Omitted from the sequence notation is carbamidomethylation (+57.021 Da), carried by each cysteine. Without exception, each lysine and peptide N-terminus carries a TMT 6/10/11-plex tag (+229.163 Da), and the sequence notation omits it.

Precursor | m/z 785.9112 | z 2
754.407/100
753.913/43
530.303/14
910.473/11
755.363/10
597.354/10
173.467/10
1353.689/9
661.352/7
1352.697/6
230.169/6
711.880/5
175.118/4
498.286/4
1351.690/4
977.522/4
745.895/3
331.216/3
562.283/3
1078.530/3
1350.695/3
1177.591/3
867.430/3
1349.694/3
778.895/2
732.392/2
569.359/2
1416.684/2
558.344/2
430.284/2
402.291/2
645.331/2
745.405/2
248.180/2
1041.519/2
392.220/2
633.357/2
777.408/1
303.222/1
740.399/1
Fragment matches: {"y1": 175.118, "whole tag": 230.169, "b4-CH4SO": 498.286, "y6": 530.303, "b4": 562.283, "b5-CH4SO": 597.354, "a5": 633.357, "y7": 645.331, "b5": 661.352, "b6-H2O": 740.399, "prec-CH4SO++": 753.913, "y10": 910.473, "b9-CH4SO": 977.522, "b9": 1041.519}
Best candidate: GM(+15.99)GAVPPAN(+0.98)GGVAAR
Confidence in the match: fair, 70%
Other possibilities: another sequence or form - speculative, 30%

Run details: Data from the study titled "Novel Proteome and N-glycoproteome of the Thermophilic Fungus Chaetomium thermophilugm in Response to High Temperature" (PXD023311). Derived from Thermochaetoides thermophila. Conditions of this sample: strain: CGMCC 3.17990; material: mycelium; medium: CCM medium; time: 3 days growth; temperature: 30, 50 and 55 °C mixed in one TMT set; fraction: 1. Protease: trypsin. Instrument: Q Exactive Plus (fragmentation by HCD).